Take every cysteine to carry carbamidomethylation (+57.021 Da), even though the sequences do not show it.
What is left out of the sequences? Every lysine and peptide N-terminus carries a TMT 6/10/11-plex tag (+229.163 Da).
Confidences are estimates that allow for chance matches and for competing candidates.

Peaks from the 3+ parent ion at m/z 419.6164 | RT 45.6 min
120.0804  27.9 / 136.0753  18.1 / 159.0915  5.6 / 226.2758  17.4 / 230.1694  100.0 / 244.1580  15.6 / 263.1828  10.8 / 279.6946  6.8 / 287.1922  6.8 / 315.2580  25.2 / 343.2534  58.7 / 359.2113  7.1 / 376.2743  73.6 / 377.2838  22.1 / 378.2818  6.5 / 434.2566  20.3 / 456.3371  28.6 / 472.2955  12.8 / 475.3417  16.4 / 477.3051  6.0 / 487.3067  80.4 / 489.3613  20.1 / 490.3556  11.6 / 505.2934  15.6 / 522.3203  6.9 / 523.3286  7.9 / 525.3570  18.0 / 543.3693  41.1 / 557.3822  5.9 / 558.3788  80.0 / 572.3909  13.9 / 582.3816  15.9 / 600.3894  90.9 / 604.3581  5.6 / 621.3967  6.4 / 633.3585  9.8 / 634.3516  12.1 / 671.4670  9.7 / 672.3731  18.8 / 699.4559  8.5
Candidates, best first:
#1 ILSGVVT(-h2o)K (85%)
#2 something else (15%)
Mods: dehydration on T7; Elemental formula: C53[13C]8H107N11[15N]2O14; Error: +0.3 ppm; Cleavages seen: 6 of 7; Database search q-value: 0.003; Protein: Small ribosomal subunit protein uS17 (RPS11, P62280); Residues: 72-79; Protein's organism: Homo sapiens; Order not fixed by the main ion series: V6-T7
Labelled peaks: {"230.1694": "intact tag", "279.6946": "y3^2", "315.2580": "a1", "343.2534": "b1", "376.2743": "y1", "456.3371": "b2", "525.3570": "b3-H2O", "543.3693": "b3", "558.3788": "y3", "572.3909": "a4", "582.3816": "b4-H2O", "600.3894": "b4", "671.4670": "a5", "699.4559": "b5"}

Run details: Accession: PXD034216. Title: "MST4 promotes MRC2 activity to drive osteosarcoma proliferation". The sample analysed here came from Homo sapiens. Sample details: strain: SaOS-2; material: osteosarcoma cells; tmt mix: MST4 overexpression and empty vector control, three replicates each. The proteins were cleaved with trypsin. These are HCD spectra acquired on Orbitrap Fusion.